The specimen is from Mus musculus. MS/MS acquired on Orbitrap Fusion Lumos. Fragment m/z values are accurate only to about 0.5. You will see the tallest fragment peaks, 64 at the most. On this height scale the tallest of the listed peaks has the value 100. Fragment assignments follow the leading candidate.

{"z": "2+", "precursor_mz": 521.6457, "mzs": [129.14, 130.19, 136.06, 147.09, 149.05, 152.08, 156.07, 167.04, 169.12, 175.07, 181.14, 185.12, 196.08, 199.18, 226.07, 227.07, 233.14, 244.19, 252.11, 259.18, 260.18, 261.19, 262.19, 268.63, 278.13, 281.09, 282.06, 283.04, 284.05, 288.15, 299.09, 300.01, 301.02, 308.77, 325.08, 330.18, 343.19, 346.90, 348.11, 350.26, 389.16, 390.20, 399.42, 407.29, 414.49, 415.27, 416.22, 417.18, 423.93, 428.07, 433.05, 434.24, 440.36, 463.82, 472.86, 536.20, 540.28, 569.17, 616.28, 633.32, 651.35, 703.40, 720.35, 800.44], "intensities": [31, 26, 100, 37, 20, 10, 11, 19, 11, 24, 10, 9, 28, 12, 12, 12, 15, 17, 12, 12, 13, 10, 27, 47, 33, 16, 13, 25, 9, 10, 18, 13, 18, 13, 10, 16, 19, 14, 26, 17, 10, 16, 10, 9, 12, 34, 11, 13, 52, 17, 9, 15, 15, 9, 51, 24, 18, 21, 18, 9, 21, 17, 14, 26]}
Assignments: 147.09 [y1]; 278.13 [y2]; 407.29 [y3]; 651.35 [y5]; 129.14 [y1-18]; 260.18 [y2-18]; 390.20 [y3-17]; 720.35 [y6-98]; 389.16 [y3-18 or y7-98^2]; 472.86 [prec-98^2]
Suggested sequence: S[+79.9663]GS[+79.9663]EDEMK 98%
PTMs: phosphorylation on S1 and phosphorylation on S3; Formula: C33H57N9O23P2S; Calculated mass: 1041.2763 Da; Explained intensity: 19%; Taxon: Mus musculus; Observed mass: 1041.277 Da; Order not shown by the fragments: S1-S3, E4-D5